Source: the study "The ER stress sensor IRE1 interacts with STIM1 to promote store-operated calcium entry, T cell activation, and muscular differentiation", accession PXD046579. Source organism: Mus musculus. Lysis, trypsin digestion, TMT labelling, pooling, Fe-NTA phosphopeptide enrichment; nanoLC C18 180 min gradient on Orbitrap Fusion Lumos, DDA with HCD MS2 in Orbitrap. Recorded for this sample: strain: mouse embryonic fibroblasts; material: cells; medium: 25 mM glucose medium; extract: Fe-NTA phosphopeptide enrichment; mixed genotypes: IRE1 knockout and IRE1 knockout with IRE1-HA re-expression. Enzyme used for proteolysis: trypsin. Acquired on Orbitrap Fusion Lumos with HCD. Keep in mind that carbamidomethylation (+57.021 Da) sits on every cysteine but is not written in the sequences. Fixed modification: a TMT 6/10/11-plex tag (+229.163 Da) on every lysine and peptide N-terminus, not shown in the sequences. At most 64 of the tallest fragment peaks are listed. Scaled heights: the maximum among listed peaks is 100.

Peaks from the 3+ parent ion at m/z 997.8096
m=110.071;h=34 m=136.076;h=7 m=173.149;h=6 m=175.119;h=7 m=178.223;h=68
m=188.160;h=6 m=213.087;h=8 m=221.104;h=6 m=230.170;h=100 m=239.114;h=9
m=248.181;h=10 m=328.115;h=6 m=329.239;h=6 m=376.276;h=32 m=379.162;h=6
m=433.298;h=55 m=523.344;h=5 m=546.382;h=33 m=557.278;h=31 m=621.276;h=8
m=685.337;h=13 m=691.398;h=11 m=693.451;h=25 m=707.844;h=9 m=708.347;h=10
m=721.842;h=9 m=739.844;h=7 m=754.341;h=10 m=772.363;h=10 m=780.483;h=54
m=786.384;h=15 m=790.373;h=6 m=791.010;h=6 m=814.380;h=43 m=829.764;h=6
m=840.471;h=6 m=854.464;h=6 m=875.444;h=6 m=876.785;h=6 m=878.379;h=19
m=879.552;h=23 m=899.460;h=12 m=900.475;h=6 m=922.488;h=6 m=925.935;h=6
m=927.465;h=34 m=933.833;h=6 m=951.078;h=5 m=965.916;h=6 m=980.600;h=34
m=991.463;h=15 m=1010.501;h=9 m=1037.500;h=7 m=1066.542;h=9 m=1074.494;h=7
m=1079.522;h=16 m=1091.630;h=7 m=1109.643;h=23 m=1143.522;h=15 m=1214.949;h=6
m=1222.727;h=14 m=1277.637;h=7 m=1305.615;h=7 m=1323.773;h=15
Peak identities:
376.276  y1
433.298  y2
546.382  y3
693.451  y4
780.483  y5
879.552  y6
980.600  y7
1109.643  y8
1222.727  y9
1323.773  y10
927.465  y14 2+
621.276  b3
878.379  b5
991.463  b6
1091.630  y8-H2O
557.278  b3-CH4SO
685.337  b4-CH4SO
814.380  b5-CH4SO
1074.494  b7-CH4SO
221.104  internal-HT-H2O
239.114  internal-HT
110.071  imm. H
230.170  tag ion
Proposed peptide: M[Oxidation]EDQELM[Oxidation]S[Phospho]PEHTLETVSFLGK
Certainty: very high, 99%
Modified residues: oxidation on M1, oxidation on M7 and phosphorylation on S8
Elemental formula: C120[13C]8H206N27[15N]2O46PS2
Theoretical neutral mass: 2990.4060 Da
Backbone bonds with an ion: 14 of 20
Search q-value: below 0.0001
From protein: Nestin (Nes, Q6P5H2)
Location: 616-636
Taxon: Mus musculus
Observed mass: 2990.407 Da
Residues the ladder does not order: M1-D3, Q4-E5, S8-H11